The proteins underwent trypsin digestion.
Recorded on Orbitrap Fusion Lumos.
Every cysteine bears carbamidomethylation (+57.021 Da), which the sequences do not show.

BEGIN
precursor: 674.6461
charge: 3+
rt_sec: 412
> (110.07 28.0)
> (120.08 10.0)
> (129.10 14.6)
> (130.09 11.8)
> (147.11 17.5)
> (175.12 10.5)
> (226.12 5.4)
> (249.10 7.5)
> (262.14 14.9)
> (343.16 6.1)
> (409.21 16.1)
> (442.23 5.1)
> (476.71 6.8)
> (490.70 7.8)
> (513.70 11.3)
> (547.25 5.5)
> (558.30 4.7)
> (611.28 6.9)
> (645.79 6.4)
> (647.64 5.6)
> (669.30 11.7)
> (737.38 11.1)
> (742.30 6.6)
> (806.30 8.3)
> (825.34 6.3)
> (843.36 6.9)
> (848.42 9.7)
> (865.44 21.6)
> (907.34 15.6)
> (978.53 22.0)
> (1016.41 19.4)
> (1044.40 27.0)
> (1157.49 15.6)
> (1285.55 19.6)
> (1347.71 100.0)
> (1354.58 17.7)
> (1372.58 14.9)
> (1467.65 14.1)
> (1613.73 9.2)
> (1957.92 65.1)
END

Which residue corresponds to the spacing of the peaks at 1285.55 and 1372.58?
The observed gap, 87.03, agrees with the residue mass of serine (S), 87.03.

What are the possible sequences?
ERDEM(ox)ETHLQSLQFDK
How sure: firm

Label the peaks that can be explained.
immonium H = 110.07 | b8 = 1044.40 | y8 = 978.53 | y7 = 865.44 | b10 = 1285.55 | a8 = 1016.41 | b11-H2O = 1354.58 | y1 = 147.11 | y3 = 409.21 | b7 = 907.34 | b9 = 1157.49 | b11 = 1372.58 | y2 = 262.14 | y1-H2O = 129.10 | b12-H2O = 1467.65 | y1-NH3 = 130.09 | b8-H2O++ = 513.70 | y6 = 737.38 | immonium F = 120.08 | y7-NH3 = 848.42 | b13 = 1613.73 | b6 = 806.30 | b6-CH4SO = 742.30 | y9++ = 558.30

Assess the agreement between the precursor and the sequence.
Calculated m/z: 674.6459; error: +0.2 ppm.

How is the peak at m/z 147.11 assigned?
mz=147.11; ion=y1; description=the last residue (K), charge 1+

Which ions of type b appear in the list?
b6, b7, b8, b9, b10, b11 and b13.